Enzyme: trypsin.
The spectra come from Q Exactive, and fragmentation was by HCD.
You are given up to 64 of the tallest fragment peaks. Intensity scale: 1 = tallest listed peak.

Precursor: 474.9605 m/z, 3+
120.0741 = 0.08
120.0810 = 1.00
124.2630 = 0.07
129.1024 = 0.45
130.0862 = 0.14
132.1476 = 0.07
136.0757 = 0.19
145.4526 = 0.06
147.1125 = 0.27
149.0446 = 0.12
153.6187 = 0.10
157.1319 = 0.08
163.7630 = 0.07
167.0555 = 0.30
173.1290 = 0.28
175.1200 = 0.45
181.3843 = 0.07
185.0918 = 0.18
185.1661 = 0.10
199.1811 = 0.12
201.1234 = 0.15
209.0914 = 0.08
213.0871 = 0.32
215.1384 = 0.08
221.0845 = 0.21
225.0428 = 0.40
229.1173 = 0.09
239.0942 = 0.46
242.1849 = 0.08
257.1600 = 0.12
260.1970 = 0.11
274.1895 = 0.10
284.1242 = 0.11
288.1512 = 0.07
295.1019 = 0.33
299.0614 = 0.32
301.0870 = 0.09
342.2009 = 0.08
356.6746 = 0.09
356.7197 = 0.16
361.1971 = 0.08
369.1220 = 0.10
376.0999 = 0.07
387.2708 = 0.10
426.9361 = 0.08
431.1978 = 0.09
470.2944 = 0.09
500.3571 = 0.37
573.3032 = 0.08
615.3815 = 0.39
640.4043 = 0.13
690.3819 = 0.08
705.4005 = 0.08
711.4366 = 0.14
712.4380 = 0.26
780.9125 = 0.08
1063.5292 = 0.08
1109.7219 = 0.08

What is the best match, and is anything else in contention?
KLLDLGAPDIIVR
ID confidence: confident, 99%

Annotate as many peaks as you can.
* 175.12 = y1
* 615.38 = y5
* 500.36 = y4
* 712.44 = y6
* 356.72 = y6++
* 711.44 = b7
* 640.40 = b6
* 257.16 = y2-NH3
* 284.12 = internal APD
* 274.19 = y2
* 387.27 = y3
* 470.29 = b4
* 242.18 = b2
* 342.20 = internal LLD

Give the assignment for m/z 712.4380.
For m/z 712.4380, the assignment is y6: the last 6 residues (PDIIVR), charge 1+.

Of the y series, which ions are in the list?
y1, y2, y3, y4, y5 and y6.

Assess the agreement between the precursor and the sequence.
With a calculated m/z of 474.9608, the error comes to -0.7 ppm.

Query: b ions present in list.
b2, b4, b6 and b7.